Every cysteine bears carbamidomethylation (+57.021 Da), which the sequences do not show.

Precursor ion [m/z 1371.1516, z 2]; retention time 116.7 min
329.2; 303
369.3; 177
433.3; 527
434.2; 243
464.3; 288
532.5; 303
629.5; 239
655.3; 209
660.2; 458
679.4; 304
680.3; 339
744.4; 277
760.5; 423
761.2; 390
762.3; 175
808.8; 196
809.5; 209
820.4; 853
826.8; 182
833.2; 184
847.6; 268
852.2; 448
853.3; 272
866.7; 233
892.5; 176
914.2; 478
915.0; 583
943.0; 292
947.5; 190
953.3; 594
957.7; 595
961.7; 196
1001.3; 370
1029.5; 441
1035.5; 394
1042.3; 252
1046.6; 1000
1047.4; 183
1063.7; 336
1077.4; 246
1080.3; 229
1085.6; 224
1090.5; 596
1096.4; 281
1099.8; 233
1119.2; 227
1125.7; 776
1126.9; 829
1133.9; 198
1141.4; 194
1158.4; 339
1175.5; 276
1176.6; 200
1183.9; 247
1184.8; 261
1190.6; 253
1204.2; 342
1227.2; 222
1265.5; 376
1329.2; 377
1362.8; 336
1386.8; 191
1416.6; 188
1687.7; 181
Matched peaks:
433.3  y4
532.5  y5 +V
679.4  y6 +F
1077.4  y20^2
1125.7  y21^2 +P
329.2  b3 +ITN
761.2  b7
947.5  b8 +W
1046.6  b9 +V
1175.5  b10 +E
744.4  b7-NH3
1029.5  b9-NH3
1687.7  b16-H2O
464.3  a4
762.3  b7 iso1
1047.4  b9 iso1
1176.6  b10 iso1
Assignment: ITNYPTAWVEGSSPDSDLEFVANTK (confidence 90%)
Elemental formula: C122H181N29O43
Calculated monoisotopic mass: 2740.2868 Da
Precursor mass error: +0.7 ppm
Matched intensity: 28%
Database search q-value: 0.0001
From protein: Centriole and centriolar satellite protein OFD1 (OFD1, O75665)

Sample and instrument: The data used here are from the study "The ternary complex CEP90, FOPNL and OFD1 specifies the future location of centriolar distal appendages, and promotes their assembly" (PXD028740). Sample species: Homo sapiens. Experimental condition: strain: HEK293 Flp-In T-REx; material: centrosome-nucleus complexes; extract: streptavidin pull-down (BioID). The protease here was trypsin. Instrument: Orbitrap Fusion, CID. Expect fragment mass errors of up to 0.5 m/z.